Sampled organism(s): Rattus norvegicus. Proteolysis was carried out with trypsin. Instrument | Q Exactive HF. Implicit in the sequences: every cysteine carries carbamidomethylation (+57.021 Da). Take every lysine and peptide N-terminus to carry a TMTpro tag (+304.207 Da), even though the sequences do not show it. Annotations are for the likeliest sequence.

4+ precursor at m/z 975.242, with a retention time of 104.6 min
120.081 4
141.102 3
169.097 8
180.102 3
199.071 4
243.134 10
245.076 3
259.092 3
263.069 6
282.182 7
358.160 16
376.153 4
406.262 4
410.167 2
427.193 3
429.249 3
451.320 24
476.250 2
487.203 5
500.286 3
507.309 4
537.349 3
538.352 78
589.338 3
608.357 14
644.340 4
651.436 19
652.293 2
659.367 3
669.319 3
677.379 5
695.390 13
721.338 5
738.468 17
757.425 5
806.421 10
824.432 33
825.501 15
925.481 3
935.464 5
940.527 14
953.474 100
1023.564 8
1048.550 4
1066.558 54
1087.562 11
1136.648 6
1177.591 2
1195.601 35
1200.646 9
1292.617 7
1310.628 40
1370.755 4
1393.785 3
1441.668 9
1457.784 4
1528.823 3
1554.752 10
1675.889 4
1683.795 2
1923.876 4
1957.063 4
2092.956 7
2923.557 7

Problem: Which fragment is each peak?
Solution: 120.08 [imm. F]; 141.10 [int(PA-28)]; 169.10 [int(PA)]; 243.13 [int(EL)]; 245.08 [int(ED)]; 259.09 [int(EE)]; 263.07 [int(M[+15.9949]D)]; 282.18 [int(PAI)]; 358.16 [int(LED)]; 376.15 [int(IM[+15.9949]D)]; 406.26 [b1]; 429.25 [int(PAIF)]; 451.32 [y1]; 487.20 [int(ELED)]; 500.29 [int(PAIFA)]; 507.31 [b2]; 538.35 [y2]; 608.36 [b3]; 651.44 [y3]; 677.38 [b4-18]; 695.39 [b4]; 738.47 [y4]; 806.42 [b5-18]; 824.43 [b5]; 825.50 [y5]; 925.48 [a6]; 935.46 [b6-18]; 940.53 [y6]; 953.47 [b6]; 1023.56 [y7-64]; 1048.55 [b7-18]; 1066.56 [b7]; 1087.56 [y7]; 1136.65 [y8-64]; 1177.59 [b8-18]; 1195.60 [b8]; 1200.65 [y8]; 1292.62 [b9-18]; 1310.63 [b9]; 1370.76 [y10]; 1393.79 [y11-64]; 1441.67 [b10]; 1457.78 [y11]; 1528.82 [y12]; 1554.75 [b11]; 1675.89 [y13]; 1683.80 [b12]; 1923.88 [b15-18]; 1957.06 [y16]; 2092.96 [b17-17]

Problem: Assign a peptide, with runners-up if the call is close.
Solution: TTTSEELEDMLESGNPAIFASGIIM[+15.9949]DSSISK (99%)

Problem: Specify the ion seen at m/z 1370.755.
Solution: m/z 1370.755 corresponds to y10, i.e. the last 10 residues (GIIMDSSISK), charge 1+.

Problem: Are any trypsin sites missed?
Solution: No, none.

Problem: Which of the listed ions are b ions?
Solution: b1, b2, b3, b4, b5, b6, b7, b8, b9, b10, b11 and b12.

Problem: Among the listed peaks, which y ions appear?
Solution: y1, y2, y3, y4, y5, y6, y7, y8, y10, y11, y12, y13 and y16.